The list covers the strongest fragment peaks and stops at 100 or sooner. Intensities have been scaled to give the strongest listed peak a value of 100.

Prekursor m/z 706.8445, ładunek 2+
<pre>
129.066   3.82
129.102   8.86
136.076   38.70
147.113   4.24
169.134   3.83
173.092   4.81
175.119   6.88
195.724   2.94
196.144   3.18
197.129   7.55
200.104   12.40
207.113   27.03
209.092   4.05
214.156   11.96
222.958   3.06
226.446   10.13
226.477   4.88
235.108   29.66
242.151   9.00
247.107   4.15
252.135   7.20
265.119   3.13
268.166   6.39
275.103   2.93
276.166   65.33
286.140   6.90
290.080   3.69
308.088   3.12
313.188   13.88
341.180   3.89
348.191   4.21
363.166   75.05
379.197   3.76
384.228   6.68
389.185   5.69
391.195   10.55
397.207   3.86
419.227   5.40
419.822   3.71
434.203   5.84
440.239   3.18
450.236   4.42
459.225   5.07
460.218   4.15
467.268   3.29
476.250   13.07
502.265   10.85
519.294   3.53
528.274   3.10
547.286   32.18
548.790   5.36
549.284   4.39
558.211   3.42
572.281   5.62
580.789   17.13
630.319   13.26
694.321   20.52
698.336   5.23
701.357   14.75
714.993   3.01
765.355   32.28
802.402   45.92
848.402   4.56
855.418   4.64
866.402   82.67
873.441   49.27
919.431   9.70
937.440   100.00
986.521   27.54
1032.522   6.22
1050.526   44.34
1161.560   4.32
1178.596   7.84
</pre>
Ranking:
1. YAQLATAM(+15.99)GVDTR: 99%
Modified residues: oxidation on M8
Chemical formula: C59H97N17O21S
Precursor mass error: -1.5 ppm
Bonds covered: 10 of 12
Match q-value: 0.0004
Precursor neutral mass: 1411.674 Da
Stretches of unproven order: Y1-A2, G9-V10
Explained peaks: 937.440 is y9; 866.402 is b8; 363.166 is b3; 276.166 is y2; 873.441 is y9-CH4SO; 802.402 is y8-CH4SO; 1050.526 is y10; 136.076 is immonium Y; 765.355 is y7; 547.286 is b5; 235.108 is b2; 986.521 is y10-CH4SO; 207.113 is a2; 694.321 is y6; 580.789 is y11-H2O^2+; 701.357 is b7-H2O; 313.188 is internal-AQL; 630.319 is b6-H2O; 476.250 is b4; 200.104 is internal-AQ; 214.156 is internal-QL-CO; 391.195 is y3; 919.431 is y9-H2O; 242.151 is internal-QL; 175.119 is y1; 1032.522 is y10-H2O; 698.336 is precursor-NH3^2+; 459.225 is b4-NH3; 173.092 is internal-AT; 848.402 is b8-H2O; 1161.560 is y11-NH3; 460.218 is y9-H2O^2+; 519.294 is a5

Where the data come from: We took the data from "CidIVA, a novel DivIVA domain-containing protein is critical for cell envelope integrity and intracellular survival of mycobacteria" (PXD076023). Recorded for this sample: organism: Mycobacterium smegmatis; material: cell lysate immunoprecipitate; treatment: anti-FLAG pull-down; time: 12 h growth. For digestion, trypsin was used. Instrument and fragmentation method: orbitrap, HCD.